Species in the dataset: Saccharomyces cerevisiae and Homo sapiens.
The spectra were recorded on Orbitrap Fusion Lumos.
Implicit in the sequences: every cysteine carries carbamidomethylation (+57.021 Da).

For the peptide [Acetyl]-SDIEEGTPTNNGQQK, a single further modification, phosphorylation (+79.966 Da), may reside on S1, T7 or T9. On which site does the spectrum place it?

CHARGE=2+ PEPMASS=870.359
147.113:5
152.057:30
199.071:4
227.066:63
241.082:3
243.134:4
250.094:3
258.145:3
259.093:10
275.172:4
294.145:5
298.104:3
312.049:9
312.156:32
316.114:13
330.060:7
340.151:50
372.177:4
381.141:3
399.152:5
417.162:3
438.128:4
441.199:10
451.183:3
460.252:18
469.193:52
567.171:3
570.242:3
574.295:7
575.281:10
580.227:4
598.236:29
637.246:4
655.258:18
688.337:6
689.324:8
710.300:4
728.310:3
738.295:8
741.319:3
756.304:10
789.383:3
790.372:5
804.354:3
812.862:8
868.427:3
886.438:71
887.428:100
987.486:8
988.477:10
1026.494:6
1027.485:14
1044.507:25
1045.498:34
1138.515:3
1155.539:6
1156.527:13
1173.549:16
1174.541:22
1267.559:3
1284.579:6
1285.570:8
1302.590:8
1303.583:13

The ion evidence from y10 at 1044.507, y11 at 1173.549 and y12 at 1302.590 matches a modified S1 and not a modification on T7. The assignment to S1 agrees with y8 at 886.438, y10 at 1044.507 and y11 at 1173.549, while the assignment to T9 does not. Position of the modification: S1. Written out: [Acetyl]-S[Phospho]DIEEGTPTNNGQQK.

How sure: near certain, 99%
Fragment annotation: 886.438: y8, 227.066: b2-98, 469.193: b4-98, 340.151: b3-98, 598.236: b5-98, 1044.507: y10, 1174.541: y11 isotope, 460.252: y4, 655.258: b6-98, 1173.549: y11, 1027.485: y10-17, 1303.583: y12 isotope, 316.114: internal EEG, 1156.527: y11-17, 756.304: b7-98, 259.093: internal EE, 1302.590: y12, 1285.570: y12-17, 987.486: y9, 574.295: y5, 1155.539: y11-18, 688.337: y6, 1284.579: y12-18, 1026.494: y10-18, 147.113: y1, 243.134: internal IE, 438.128: b3, 275.172: y2, 372.177: internal IEE, 789.383: y7, 868.427: y8-18, 417.162: internal EEGT, 298.104: internal EEG-18, 241.082: internal EE-18, 258.145: y2-17, 567.171: b4